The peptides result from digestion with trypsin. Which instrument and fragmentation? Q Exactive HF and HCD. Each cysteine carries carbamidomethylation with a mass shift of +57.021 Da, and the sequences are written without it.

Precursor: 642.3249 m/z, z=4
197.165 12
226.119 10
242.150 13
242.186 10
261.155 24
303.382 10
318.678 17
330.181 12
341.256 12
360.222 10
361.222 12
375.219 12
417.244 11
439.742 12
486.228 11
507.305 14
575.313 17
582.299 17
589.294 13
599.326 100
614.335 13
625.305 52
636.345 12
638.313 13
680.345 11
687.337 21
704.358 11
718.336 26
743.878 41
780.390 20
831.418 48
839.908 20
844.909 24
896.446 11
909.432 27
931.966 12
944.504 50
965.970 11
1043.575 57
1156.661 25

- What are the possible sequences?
  KLQHELEEAEERADIAESQVNK, confident

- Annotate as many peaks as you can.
  242.19: b2; 261.16: y2; 318.68: b5++; 360.22: y3; 375.22: b6++; 439.74: b7++; 486.23: int AEER; 507.31: b4; 575.31: y5; 636.35: b5; 680.35: y12++; 687.34: y18+++; 704.36: y6; 780.39: y14++; 839.91: b14++; 844.91: y15++; 896.45: b15++; 909.43: y16++; 931.97: b16++; 965.97: y17++

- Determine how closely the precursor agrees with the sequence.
  The deviation from the calculated m/z of 642.3240 is +1.3 ppm.

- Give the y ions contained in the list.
  y2, y3, y5, y6, y12, y14, y15, y16, y17 and y18.

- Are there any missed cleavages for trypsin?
  Total missed: 2 (after K1 and R12).